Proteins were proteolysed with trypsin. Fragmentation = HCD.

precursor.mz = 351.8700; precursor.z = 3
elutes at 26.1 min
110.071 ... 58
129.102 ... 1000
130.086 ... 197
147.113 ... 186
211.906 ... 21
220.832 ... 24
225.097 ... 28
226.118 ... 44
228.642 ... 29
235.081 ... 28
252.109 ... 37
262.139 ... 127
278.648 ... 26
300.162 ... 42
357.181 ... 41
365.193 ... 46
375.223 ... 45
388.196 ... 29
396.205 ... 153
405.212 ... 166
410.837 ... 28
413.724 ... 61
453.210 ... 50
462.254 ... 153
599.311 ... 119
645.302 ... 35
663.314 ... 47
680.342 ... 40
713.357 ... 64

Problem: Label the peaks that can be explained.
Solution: 147.11 = y1+; 262.14 = y2+; 375.22 = y3+; 462.25 = y4+; 599.31 = y5+; 300.16 = y5++; 713.36 = y6+; 357.18 = y6++; 413.72 = y7++; 129.10 = y1-H2O+; 130.09 = y1-NH3+; 405.21 = y7-NH3++; 225.10 = internal-HS; 252.11 = internal-NH; 365.19 = internal-LNH; 453.21 = internal-HSLD; 110.07 = immonium H

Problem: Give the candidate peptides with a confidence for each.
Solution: VKLNHSLDK [probable]